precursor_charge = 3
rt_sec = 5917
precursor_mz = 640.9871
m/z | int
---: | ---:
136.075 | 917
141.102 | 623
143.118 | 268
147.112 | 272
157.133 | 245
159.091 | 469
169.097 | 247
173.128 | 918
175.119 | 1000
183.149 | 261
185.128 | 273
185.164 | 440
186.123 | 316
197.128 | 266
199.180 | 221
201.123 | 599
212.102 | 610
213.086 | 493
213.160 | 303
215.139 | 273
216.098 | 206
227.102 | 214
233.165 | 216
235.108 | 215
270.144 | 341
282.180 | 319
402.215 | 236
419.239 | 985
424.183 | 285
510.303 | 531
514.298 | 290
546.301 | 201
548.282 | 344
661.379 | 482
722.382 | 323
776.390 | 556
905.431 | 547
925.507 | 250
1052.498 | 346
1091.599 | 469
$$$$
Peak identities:
m/z 175.119: y1 +R
m/z 419.239: y3 +PF
m/z 548.282: y4 +E
m/z 776.390: y6 +DL
m/z 905.431: y7 +E
m/z 1052.498: y8 +F
m/z 186.123: b1 +[+57.0215]-K
m/z 510.303: b4 +IPN
m/z 722.382: b6 +PD
m/z 402.215: y3-NH3
m/z 282.180: b2-NH3
m/z 141.102: b2-H2O(2+)
m/z 212.102: int PN
m/z 213.086: int PD
m/z 227.102: int EP
m/z 424.183: int PNPD
Best match: [+57.0215]-KIPNPDFFEDLEPFR (probable)
Modifications: carbamidomethylation on the N-terminus | Monoisotopic mass: 1919.9418 Da | Mass error: -1.2 ppm | Explained intensity: 47% | Bond coverage: 9 of 14 | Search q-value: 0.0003 | Protein match: Calnexin (CANX, P27824) | Location: 401-415 | Protein's organism: Homo sapiens

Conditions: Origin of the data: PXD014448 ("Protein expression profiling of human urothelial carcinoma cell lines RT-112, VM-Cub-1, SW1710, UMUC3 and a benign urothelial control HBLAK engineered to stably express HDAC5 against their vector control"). The sample was sourced from Homo sapiens. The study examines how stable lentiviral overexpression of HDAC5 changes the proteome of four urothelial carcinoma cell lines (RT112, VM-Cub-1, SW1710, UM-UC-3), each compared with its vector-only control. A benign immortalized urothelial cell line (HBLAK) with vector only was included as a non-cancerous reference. Recorded for this sample: strain: UM-UC-3; material: cultured cells; genotype: HDAC5 overexpression (lentiviral); health: urothelial carcinoma; medium: DMEM GlutaMAX with 10% fetal calf serum. The protease here was trypsin. MS/MS on Q Exactive, fragmentation by HCD.